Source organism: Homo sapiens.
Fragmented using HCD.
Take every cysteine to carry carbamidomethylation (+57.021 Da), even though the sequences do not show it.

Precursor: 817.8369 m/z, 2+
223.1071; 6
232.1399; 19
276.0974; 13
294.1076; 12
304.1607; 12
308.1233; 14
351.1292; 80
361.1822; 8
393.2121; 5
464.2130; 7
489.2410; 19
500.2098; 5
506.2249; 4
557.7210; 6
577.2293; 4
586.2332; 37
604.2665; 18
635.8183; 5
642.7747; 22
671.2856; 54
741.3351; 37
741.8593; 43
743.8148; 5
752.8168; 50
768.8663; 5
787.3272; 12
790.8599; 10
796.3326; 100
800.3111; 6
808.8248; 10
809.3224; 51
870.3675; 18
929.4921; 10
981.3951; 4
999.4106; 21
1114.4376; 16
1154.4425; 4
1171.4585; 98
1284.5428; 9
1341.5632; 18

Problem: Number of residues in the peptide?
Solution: 14 residues long.

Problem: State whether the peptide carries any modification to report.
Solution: Yes, the peptide bears carbamylation on the N-terminus.

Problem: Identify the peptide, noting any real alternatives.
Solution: [Carbamyl]-SYGIGDEEHDQEGR
How sure: 99%
Also possible: nothing close

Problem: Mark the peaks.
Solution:
232.14: y2
361.18: y3
489.24: y4
604.27: y5
870.37: y7
999.41: y8
500.21: y8(2+)
1114.44: y9
557.72: y9(2+)
1171.46: y10
586.23: y10(2+)
1284.54: y11
642.77: y11(2+)
1341.56: y12
671.29: y12(2+)
752.82: y13(2+)
294.11: b2
351.13: b3
464.21: b4
981.40: y8-H2O
1154.44: y10-NH3
577.23: y10-H2O(2+)
743.81: y13-H2O(2+)
276.10: b2-H2O
808.82: precursor-H2O(2+)
809.32: precursor-NH3(2+)

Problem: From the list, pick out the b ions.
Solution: b2, b3 and b4.

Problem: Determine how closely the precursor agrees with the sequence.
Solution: The calculated m/z equals 817.8375; accordingly, the error equals -0.7 ppm.